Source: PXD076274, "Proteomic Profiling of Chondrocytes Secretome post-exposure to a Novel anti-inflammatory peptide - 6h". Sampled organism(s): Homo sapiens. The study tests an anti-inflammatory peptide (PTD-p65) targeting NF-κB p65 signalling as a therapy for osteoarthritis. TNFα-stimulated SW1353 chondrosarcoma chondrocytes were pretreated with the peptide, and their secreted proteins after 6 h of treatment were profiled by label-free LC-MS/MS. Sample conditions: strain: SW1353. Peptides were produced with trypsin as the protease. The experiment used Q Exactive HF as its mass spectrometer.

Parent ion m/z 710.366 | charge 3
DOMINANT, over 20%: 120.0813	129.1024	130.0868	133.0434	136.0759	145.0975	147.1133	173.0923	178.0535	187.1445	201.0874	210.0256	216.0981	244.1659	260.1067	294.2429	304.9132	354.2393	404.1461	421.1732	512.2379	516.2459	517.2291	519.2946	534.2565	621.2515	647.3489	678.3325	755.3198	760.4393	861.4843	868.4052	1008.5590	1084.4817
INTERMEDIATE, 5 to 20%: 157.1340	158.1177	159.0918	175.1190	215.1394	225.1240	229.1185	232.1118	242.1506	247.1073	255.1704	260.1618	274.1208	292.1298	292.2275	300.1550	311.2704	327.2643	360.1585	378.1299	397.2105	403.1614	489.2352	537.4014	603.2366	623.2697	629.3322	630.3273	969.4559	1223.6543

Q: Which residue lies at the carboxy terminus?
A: K, lysine.

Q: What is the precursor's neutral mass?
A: 2128.076 Da. Working: subtract the proton mass 1.00728 from the m/z, then multiply by 3.

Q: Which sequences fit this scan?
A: QYEILC[Carbamidomethyl]VSQFTLQC[Carbamidomethyl]VLK
Estimated probability: 0.99

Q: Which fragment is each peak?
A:
  120.0813 immonium F
  129.1024 y1-18
  130.0868 y1-17
  133.0434 immonium C(cam)
  136.0759 immonium Y
  147.1133 y1
  187.1445 TL-28 internal
  215.1394 TL internal
  216.0981 SQ internal
  232.1118 C[Carbamidomethyl]V-28 internal
  242.1506 LQ internal
  260.1067 C[Carbamidomethyl]V internal
  274.1208 b2-18
  292.1298 b2
  403.1614 b3-18
  404.1461 b3-17
  421.1732 b3
  516.2459 b4-18
  517.2291 b4-17
  519.2946 y4
  534.2565 b4
  629.3322 b5-18
  630.3273 y5-17
  647.3489 b5
  760.4393 y6
  861.4843 y7
  1008.5590 y8
  1223.6543 y10
Probably co-isolated: TAFDDAIAELDTLNEDSYK, 3+, precursor 711.00. Ions: b2 173.0923, y3 397.2105, y4 512.2379, b6 621.2515, y6 755.3198, y7 868.4052, y8 969.4559, y9 1084.4817